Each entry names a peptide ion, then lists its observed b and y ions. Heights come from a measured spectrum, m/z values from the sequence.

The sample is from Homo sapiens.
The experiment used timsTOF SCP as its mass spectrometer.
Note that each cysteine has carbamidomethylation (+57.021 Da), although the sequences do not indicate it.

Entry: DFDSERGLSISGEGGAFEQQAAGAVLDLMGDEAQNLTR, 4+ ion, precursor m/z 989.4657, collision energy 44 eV
276.17  86% = y2
378.13  43% = b3
389.25  84% = y3
503.29  100% = y4
504.23  82% = b9(2+)
560.77  26% = b10(2+)
631.35  29% = y5
702.39  57% = y6
738.36  99% = y13(2+)
789.86  73% = b16(2+)
946.46  8% = y8
1003.48  82% = y9
1051.02  83% = y20(2+)
1120.53  38% = b10
1191.04  17% = b24(2+)
1240.57  60% = b25(2+)

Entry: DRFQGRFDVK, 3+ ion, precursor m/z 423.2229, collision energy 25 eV
246.18  37% = y2
419.20  26% = b3
454.23  39% = b7(2+)
498.77  35% = y8(2+)
508.28  11% = y4
511.74  100% = b8(2+)
547.26  7% = b4
561.28  27% = b9(2+)
604.28  21% = b5
849.46  17% = y7

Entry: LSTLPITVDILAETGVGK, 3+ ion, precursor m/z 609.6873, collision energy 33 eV
461.27  38% = y5
590.31  100% = y6
661.35  67% = y7
774.44  66% = y8
825.51  43% = b8
887.52  41% = y9
1002.55  35% = y10
1315.75  6% = y13

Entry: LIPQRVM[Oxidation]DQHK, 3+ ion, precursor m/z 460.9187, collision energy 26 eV
284.17  18% = y2
412.23  19% = y3
465.23  30% = y7(2+)
527.26  26% = y4
529.26  23% = y8(2+)
577.79  100% = y9(2+)
608.39  18% = b5
634.33  15% = y10(2+)
674.29  8% = y5

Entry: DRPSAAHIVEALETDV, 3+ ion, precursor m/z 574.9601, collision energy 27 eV
334.16  24% = y3
368.18  30% = b7(2+)
369.19  20% = b3
424.72  30% = b8(2+)
474.26  27% = b9(2+)
527.26  17% = b5
538.78  9% = b10(2+)
574.30  100% = b11(2+)
598.29  9% = b6
630.84  38% = b12(2+)
695.36  26% = b13(2+)
735.35  16% = b7
745.88  36% = b14(2+)
803.40  13% = b15(2+)
804.42  42% = y15(2+)
848.44  8% = b8
947.51  13% = b9
1076.55  10% = b10
1147.59  9% = b11

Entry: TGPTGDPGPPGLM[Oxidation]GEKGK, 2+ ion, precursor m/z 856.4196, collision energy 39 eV
518.29  64% = y5
529.23  100% = b6
626.28  82% = b7
665.33  45% = y6
780.35  54% = b9
877.41  53% = b10
932.49  26% = y9
934.43  53% = b11

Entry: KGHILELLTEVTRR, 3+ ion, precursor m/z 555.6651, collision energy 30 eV
323.18  33% = b3
331.22  25% = y2
432.27  31% = y3
436.27  33% = b4
452.78  33% = b8(2+)
494.30  79% = y8(2+)
531.34  31% = y4
549.35  21% = b5
558.82  43% = y9(2+)
615.36  100% = y10(2+)
617.36  29% = b11(2+)
660.38  48% = y5
671.91  71% = y11(2+)
678.39  29% = b6
740.44  42% = y12(2+)
745.94  28% = b13(2+)
761.43  24% = y6
768.95  68% = y13(2+)
791.48  22% = b7
874.51  14% = y7